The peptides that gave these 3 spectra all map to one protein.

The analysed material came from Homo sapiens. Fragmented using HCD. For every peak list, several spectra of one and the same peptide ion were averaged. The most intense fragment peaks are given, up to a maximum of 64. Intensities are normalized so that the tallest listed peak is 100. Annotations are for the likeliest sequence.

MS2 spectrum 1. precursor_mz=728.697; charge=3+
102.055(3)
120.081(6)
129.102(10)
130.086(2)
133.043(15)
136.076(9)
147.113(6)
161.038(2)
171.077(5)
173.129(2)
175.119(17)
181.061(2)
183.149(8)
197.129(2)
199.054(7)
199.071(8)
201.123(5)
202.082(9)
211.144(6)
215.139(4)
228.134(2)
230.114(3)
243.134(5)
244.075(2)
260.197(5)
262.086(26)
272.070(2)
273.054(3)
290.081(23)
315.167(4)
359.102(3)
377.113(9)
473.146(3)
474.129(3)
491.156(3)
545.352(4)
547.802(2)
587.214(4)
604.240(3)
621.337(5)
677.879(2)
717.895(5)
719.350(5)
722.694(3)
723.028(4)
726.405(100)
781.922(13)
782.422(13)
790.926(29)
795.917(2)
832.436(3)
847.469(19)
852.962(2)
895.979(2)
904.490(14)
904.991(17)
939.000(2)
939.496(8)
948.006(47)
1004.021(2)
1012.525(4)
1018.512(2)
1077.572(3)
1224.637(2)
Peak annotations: y1 = 175.119, y4 = 545.352, y9²⁺ = 547.802, y10²⁺ = 621.337, y11²⁺ = 677.879, y12²⁺ = 726.405, y13²⁺ = 790.926, y14²⁺ = 847.469, y15²⁺ = 904.490, y16²⁺ = 948.006, y17²⁺ = 1012.525, b2 = 290.081, b3 = 377.113, b4 = 491.156, b5 = 604.240, y9-NH3 = 1077.572, y10-NH3 = 1224.637, y12-NH3²⁺ = 717.895, y13-H2O²⁺ = 781.922, y15-NH3²⁺ = 895.979, y16-H2O²⁺ = 939.000, y16-NH3²⁺ = 939.496, y17-NH3²⁺ = 1004.021, b2-H2O = 272.070, b3-H2O = 359.102, b4-H2O = 473.146, b4-NH3 = 474.129, b5-NH3 = 587.214, a1 = 133.043, a2 = 262.086, prec-H2O³⁺ = 722.694, prec-NH3³⁺ = 723.028, internal PL-CO = 183.149, internal TL-H2O = 197.129, internal SN = 202.082, internal PL = 211.144, internal TL = 215.139, internal NL = 228.134, internal LE = 243.134, internal SNL = 315.167, imm(E) = 102.055, imm(F) = 120.081, imm(Y) = 136.076, y13-H2O²⁺ isotope = 782.422, y15²⁺ isotope = 904.991
Possible identities:
* C(+57.02)ESNLEPLFSGYIETLRR (99%)

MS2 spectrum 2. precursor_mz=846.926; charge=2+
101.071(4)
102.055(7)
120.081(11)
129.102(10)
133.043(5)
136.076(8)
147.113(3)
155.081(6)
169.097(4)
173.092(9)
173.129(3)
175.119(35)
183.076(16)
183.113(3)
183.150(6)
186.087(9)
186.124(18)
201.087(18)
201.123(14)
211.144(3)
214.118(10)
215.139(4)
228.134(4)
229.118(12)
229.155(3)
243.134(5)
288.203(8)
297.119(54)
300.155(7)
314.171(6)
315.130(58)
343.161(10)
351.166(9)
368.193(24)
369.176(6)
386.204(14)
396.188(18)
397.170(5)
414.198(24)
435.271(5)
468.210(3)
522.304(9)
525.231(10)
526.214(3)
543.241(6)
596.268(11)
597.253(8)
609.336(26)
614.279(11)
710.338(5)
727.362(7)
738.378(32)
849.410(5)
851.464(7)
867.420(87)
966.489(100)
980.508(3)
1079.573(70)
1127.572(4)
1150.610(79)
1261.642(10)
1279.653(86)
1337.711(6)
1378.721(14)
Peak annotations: y1 = 175.119, y2 = 288.203, y3 = 435.271, y4 = 522.304, y5 = 609.336, y6 = 738.378, y7 = 867.420, y8 = 966.489, y9 = 1079.573, y10 = 1150.610, y11 = 1279.653, y12 = 1378.721, b2 = 201.087, b3 = 315.130, b4 = 414.198, b5 = 543.241, b6 = 614.279, b7 = 727.362, y7-H2O = 849.410, y11-H2O = 1261.642, b2-H2O = 183.076, b3-H2O = 297.119, b4-H2O = 396.188, b4-NH3 = 397.170, b5-H2O = 525.231, b5-NH3 = 526.214, b6-H2O = 596.268, b6-NH3 = 597.253, b7-NH3 = 710.338, a1 = 102.055, a2 = 173.092, a4 = 386.204, internal AN = 186.087, internal NV-CO = 186.124, internal VE-CO = 201.123, internal NV = 214.118, internal VE = 229.118, internal VEA = 300.155, internal EAL = 314.171, internal NVE = 343.161, imm(F) = 120.081
Possible identities:
* EANVEALVEESSFLR (99%)

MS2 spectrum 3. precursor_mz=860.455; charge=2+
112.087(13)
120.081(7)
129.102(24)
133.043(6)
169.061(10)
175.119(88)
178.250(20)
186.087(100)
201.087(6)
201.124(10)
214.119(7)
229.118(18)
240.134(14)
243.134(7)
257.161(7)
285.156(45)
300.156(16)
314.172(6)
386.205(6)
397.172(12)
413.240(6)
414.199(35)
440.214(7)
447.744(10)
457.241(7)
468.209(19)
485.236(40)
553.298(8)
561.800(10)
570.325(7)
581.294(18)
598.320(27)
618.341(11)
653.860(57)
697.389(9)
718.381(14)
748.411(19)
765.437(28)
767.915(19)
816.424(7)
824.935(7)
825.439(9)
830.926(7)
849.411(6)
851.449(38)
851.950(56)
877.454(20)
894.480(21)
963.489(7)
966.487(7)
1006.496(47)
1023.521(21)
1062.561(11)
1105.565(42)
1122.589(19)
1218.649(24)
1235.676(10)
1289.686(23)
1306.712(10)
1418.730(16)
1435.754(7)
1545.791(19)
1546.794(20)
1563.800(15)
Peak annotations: y1 = 175.119, y6 = 765.437, y7 = 894.480, y7²⁺ = 447.744, y8 = 1023.521, y9 = 1122.589, y9²⁺ = 561.800, y10 = 1235.676, y10²⁺ = 618.341, y11 = 1306.712, y11²⁺ = 653.860, y12 = 1435.754, y12²⁺ = 718.381, y13²⁺ = 767.915, y14²⁺ = 824.935, b2 = 186.087, b3 = 285.156, b4 = 414.199, b5 = 485.236, b6 = 598.320, b7 = 697.389, b14 = 1545.791, y6-NH3 = 748.411, y7-NH3 = 877.454, y8-NH3 = 1006.496, y9-NH3 = 1105.565, y10-NH3 = 1218.649, y11-NH3 = 1289.686, y12-NH3 = 1418.730, y14-NH3²⁺ = 816.424, b2-NH3 = 169.061, b4-NH3 = 397.172, b5-NH3 = 468.209, b6-NH3 = 581.294, a3 = 257.161, a4 = 386.205, a5 = 457.241, a6 = 570.325, prec-H2O²⁺ = 851.449, prec-NH3²⁺ = 851.950, internal EA = 201.087, internal VE-CO = 201.124, internal NV = 214.119, internal VE = 229.118, internal VEA = 300.156, internal EAL = 314.172, internal VEAL = 413.240, imm(R-NH3) = 112.087, imm(F) = 120.081, y14²⁺ isotope = 825.439, b14 isotope = 1546.794
Possible identities:
* ANVEALVEESSFLRR (99%)

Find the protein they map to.
Keratin, type II cuticular Hb5 (KRT85, P78386).

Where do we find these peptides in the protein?
CESNLEPLFSGYIETLRR (164-181), EANVEALVEESSFLR (243-257), ANVEALVEESSFLRR (244-258).

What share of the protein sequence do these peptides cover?
34 of 507 residues covered (7%).